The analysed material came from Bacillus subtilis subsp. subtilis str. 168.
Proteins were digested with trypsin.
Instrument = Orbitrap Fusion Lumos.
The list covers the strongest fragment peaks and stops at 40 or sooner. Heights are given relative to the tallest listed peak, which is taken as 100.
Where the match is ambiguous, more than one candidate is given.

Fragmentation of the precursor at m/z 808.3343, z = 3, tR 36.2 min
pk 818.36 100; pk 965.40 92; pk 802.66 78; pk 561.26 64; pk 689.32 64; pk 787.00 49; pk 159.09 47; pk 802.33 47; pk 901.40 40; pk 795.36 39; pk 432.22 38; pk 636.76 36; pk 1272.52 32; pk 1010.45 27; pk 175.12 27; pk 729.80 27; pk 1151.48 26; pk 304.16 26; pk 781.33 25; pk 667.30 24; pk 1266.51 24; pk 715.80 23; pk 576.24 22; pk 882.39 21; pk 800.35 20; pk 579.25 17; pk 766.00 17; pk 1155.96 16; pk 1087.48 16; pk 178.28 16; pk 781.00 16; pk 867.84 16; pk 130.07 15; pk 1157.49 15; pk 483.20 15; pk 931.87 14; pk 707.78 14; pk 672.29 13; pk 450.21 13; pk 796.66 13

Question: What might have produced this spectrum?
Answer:
* IGETHEGASQM(+15.99)DWM(+15.99)EQEQER (confidence 0.99)

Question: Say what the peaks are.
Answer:
  175.12 y1
  304.16 y2
  432.22 y3
  561.26 y4
  689.32 y5
  818.36 y6
  965.40 y7
  483.20 y7++
  1151.48 y8
  576.24 y8++
  1266.51 y9
  667.30 b6
  795.36 b8
  882.39 b9
  1010.45 b10
  1157.49 b11
  579.25 b11++
  1272.52 b12
  636.76 b12++
  729.80 b13++
  867.84 b15++
  931.87 b16++
  672.29 y5-NH3
  800.35 y6-H2O
  901.40 y7-CH4SO
  1087.48 y8-CH4SO
  787.00 precursor-CH4SO+++
  802.33 precursor-H2O+++
  802.66 precursor-NH3+++
  159.09 Imm-W

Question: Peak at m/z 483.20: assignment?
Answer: The peak at m/z 483.20 is assigned to y7++, which represents the last 7 residues (MEQEQER), charge 2+.

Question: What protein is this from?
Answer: Elongation factor G (fusA, P80868), residues 40 to 59.

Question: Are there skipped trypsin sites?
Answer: Missed cleavages: none.

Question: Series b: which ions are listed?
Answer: b6, b8, b9, b10, b11, b12, b13, b15 and b16.